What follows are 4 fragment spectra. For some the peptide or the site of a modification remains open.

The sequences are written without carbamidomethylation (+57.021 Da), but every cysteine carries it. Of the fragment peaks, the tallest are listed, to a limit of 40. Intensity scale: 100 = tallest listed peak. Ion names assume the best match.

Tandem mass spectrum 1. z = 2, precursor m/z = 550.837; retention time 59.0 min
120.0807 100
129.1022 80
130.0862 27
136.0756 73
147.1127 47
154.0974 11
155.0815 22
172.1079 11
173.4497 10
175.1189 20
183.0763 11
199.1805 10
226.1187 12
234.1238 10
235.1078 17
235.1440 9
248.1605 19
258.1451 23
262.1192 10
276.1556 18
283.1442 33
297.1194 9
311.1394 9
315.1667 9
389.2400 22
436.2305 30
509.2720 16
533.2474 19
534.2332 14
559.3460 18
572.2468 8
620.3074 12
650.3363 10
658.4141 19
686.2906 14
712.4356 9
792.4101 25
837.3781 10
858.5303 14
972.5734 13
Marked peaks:
  147.1127 y1
  276.1556 y2
  389.2400 y3
  559.3460 y5
  658.4141 y6
  858.5303 y8
  972.5734 y9
  712.4356 b7
  129.1022 y1-H2O
  130.0862 y1-NH3
  258.1451 y2-H2O
  226.1187 b2-NH3
  315.1667 NTV internal
Peptide candidates:
1) KNTVVGILEK [99%]
Formula: C49H89N13O15
Bond coverage: 7 of 9
Residues whose order the peaks leave open: T3-V4, G6-I7

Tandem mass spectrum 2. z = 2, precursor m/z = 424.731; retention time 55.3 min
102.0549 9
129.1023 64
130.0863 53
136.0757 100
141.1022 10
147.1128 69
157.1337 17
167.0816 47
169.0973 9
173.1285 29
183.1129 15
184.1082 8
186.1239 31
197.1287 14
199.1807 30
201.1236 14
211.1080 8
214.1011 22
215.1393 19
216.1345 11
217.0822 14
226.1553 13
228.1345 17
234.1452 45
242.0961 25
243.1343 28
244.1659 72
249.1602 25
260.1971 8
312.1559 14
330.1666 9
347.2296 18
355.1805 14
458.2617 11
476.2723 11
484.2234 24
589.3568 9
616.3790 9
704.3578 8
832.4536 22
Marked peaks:
  147.1128 y1
  234.1452 y2
  347.2296 y3
  476.2723 y4
  589.3568 y5
  129.1023 y1-H2O
  130.0863 y1-NH3
  216.1345 y2-H2O
  458.2617 y4-H2O
  242.0961 b2-H2O
  355.1805 b3-H2O
  484.2234 b4-H2O
  312.1559 ELS-H2O internal
  330.1666 ELS internal
  102.0549 immonium E
Peptide candidates:
1) QMLELSK [99%]
Formula: C36H65N9O12S
Bond coverage: 5 of 6
Residues whose order the peaks leave open: Q1-M2

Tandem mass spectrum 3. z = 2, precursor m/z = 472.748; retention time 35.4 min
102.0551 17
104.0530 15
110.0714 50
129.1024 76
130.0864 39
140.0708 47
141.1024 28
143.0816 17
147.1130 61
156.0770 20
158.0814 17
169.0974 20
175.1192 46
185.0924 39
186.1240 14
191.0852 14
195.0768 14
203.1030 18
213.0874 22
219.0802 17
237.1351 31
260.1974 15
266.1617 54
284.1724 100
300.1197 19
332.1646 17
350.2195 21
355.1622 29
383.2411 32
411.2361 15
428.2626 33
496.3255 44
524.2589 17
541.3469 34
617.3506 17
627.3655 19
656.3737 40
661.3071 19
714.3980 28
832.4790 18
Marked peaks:
  147.1130 y1
  284.1724 y2
  383.2411 y3
  496.3255 y4
  627.3655 y5
  714.3980 y6
  129.1024 y1-H2O
  130.0864 y1-NH3
  266.1617 y2-H2O
  213.0874 b2-H2O
  300.1197 b3-H2O
  102.0551 a1
  203.1030 a2
  332.1646 SML internal
  350.2195 LVH internal
  104.0530 immonium M
  110.0714 immonium H
Peptide candidates:
1) ETSMLVHK [99%]
Formula: C40H69N11O13S
Bond coverage: 6 of 7
Residues whose order the peaks leave open: E1-T2

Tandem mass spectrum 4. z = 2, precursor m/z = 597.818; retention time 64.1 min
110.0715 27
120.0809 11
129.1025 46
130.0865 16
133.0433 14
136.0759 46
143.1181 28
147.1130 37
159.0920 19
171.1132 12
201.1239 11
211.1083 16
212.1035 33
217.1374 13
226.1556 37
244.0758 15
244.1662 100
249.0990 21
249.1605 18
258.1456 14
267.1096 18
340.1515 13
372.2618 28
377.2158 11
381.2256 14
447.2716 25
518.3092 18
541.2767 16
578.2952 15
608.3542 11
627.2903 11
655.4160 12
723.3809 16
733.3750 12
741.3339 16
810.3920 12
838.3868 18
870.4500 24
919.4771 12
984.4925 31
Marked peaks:
  147.1130 y1
  244.1662 y2
  381.2256 y3
  608.3542 y5
  723.3809 y6
  870.4500 y7
  984.4925 y8
  541.2767 y9++
  129.1025 y1-H2O
  130.0865 y1-NH3
  226.1556 y2-H2O
  110.0715 immonium H
  120.0809 immonium F
Peptide candidates:
1) IPNFDNLHPK [50%]
2) IPNFDNIHPK [50%]
The sequence fits with Ile and with Leu.

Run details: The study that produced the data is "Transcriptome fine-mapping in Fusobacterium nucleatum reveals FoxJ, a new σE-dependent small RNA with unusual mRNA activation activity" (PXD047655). The origin of the sample is Fusobacterium nucleatum subsp. nucleatum ATCC 23726. enzyme=trypsin. Mass spectrometer Orbitrap Fusion, fragmentation HCD.